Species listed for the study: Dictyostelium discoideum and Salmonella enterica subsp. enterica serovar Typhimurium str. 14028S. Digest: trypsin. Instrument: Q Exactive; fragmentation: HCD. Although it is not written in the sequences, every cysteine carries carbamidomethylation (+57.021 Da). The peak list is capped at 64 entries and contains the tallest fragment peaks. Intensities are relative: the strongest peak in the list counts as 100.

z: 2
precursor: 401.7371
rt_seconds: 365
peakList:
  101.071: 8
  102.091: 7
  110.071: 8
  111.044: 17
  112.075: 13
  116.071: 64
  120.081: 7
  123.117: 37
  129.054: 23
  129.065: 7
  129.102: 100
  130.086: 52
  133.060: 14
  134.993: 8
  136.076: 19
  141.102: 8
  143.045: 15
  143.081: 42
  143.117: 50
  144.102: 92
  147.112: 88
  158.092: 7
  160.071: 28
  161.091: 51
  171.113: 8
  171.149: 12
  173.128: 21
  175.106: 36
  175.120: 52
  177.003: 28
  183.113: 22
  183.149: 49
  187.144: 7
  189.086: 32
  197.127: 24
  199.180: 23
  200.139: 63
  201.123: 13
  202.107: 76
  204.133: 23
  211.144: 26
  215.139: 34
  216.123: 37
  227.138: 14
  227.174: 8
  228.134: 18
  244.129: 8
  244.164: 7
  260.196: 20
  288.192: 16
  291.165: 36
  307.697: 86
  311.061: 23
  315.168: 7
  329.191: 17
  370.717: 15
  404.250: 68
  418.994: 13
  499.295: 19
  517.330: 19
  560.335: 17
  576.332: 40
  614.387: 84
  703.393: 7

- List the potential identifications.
  STPILSGK (confident)

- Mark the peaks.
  {"147.112": "y1", "204.133": "y2", "291.165": "y3", "404.250": "y4", "517.330": "y5", "614.387": "y6", "307.697": "y6++", "189.086": "b2", "129.102": "y1-H2O", "130.086": "y1-NH3", "161.091": "a2"}